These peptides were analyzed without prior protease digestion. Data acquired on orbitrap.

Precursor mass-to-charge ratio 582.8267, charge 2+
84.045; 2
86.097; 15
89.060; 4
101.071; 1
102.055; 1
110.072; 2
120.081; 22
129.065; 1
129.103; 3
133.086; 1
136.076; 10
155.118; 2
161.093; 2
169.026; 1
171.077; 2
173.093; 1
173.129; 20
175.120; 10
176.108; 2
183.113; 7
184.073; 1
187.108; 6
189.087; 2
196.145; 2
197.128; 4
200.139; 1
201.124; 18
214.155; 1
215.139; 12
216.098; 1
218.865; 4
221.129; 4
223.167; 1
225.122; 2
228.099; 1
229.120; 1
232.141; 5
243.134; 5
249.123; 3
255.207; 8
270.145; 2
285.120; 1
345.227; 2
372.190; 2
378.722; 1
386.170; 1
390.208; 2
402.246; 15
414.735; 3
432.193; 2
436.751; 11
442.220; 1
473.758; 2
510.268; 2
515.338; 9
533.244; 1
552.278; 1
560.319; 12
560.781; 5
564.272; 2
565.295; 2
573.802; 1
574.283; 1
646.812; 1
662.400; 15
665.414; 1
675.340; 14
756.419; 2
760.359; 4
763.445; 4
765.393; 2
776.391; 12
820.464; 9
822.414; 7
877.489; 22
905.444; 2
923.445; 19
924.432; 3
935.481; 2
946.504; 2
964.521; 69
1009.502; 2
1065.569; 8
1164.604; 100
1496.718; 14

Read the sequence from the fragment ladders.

The precursor m/z of 582.8267 at charge 2+ translates to a neutral mass of 1163.639 Da.

y-ion ladder, read starting at the C-terminus, from H2O plus a proton (19.018):
y1 175.120: +156.102 = R
y2 232.141: +57.021 = G
y3 345.227: +113.086 = L/I
y4 402.246: +57.019 = G
y6 662.400: +260.154 = possibly F + L/I (order not shown)
y7 763.445: +101.045 = T
y8 820.464: +57.019 = G
y9 877.489: +57.025 = G
y10 964.521: +87.032 = S
y11 1065.569: +101.048 = T
Difference between MH+ and the last y ion: 99.08 = V

So far the sequence reads VTSGGT{260.154}GLGR, with masses in place of the unread parts. Leu and Ile weigh the same, so both are written L.

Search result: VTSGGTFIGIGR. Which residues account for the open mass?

FI weighs 260.152, for the gap of 260.154.
Calculated mass 1163.630 Da; observed 1163.639 Da.

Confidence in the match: 90%
What each peak is: 175.12 [y1], 232.14 [y2], 345.23 [y3], 402.25 [y4], 662.40 [y6], 763.45 [y7], 820.46 [y8], 877.49 [y9], 964.52 [y10], 1065.57 [y11], 201.12 [b2], 946.50 [y10-H2O], 473.76 [y10-H2O++], 183.11 [b2-H2O], 270.15 [b3-H2O], 173.13 [a2], 161.09 [internal-TS-CO], 171.08 [internal-TS-H2O], 189.09 [internal-TS], 216.10 [internal-GGT], 221.13 [internal-TF-CO], 249.12 [internal-TF], 86.10 [imm L/I], 120.08 [imm F]